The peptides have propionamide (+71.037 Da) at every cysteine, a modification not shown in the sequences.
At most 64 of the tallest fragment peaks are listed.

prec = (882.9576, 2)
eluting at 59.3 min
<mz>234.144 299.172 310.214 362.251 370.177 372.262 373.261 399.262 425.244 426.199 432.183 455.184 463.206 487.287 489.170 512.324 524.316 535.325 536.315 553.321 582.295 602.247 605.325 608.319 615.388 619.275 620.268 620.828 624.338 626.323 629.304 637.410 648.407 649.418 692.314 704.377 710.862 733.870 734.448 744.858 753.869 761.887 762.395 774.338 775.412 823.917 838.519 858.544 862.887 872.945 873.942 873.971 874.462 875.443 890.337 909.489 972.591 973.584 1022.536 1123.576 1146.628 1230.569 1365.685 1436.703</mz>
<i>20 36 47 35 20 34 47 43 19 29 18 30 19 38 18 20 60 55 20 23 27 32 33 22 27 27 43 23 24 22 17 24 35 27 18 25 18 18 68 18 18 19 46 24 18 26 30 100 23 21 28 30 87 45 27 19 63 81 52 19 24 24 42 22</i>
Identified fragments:
372.262  y3 +KPK
535.325  y4 +Y
648.407  y5 +I
858.544  y7 +PI
972.591  y8 +N
1146.628  y9 +C
704.377  y11++ +NF
761.887  y12++ +D
619.275  b5
1230.569  b10
455.184  b4-NH3
602.247  b5-NH3
890.337  b7-NH3
873.942  parent-H2O++
615.388  int PIIYK
Sequence: ELDNFCNPIIYKPK
Match confidence: almost certain
Molecular formula: C81H125N19O23S | Theoretical neutral mass: 1763.8916 Da | Backbone bonds with an ion: 8 of 13 | Organism: Homo sapiens | Measured neutral mass: 1763.901 Da

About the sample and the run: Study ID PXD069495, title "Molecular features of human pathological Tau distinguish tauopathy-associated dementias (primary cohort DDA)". Sample: Homo sapiens. Experimental condition: material: cerebral cortex; clinical group: chronic traumatic encephalopathy; extract: sarkosyl-insoluble fraction. Digestion: trypsin. Analysis was carried out on timsTOF Pro.